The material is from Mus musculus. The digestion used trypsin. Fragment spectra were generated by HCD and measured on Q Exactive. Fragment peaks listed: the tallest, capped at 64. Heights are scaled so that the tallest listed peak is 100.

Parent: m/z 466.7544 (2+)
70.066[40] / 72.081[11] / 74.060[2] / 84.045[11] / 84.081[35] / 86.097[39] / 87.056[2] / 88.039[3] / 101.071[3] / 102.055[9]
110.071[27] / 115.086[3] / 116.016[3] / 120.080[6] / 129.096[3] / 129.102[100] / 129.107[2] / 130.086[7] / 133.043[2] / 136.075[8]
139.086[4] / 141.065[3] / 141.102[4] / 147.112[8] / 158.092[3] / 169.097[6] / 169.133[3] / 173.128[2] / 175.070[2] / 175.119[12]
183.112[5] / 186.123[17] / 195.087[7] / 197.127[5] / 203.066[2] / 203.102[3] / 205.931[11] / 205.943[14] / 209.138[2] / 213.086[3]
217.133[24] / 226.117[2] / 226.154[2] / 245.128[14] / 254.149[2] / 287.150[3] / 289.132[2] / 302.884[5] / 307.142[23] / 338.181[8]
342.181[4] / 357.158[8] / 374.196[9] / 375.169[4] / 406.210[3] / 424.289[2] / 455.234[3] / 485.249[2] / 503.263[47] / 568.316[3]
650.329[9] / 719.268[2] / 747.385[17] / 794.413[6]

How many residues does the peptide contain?
A total of 8 residues.

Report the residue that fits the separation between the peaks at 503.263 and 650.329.
The two peaks differ by 147.066; this matches phenylalanine (F), residue mass 147.068.

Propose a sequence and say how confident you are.
* GKPFPVC[Carbamidomethyl]K (0.99)

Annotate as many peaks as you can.
129.102  y1-H2O+
503.263  y4+
70.066  imm(P)
84.081  imm(K-NH3)
307.142  y2+
186.123  b2+
747.385  y6+
72.081  imm(V)
374.196  y6++
650.329  y5+
357.158  internal PVC[Carbamidomethyl]
147.112  y1+
130.086  y1-NH3+
120.080  imm(F)
169.097  b2-NH3+
342.181  internal PFP
406.210  y3+
485.249  y4-H2O+
289.132  y2-H2O+
133.043  imm(C(cam))

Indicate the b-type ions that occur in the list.
b2.

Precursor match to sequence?
By calculation the m/z is 466.7548, which means an error of -0.8 ppm.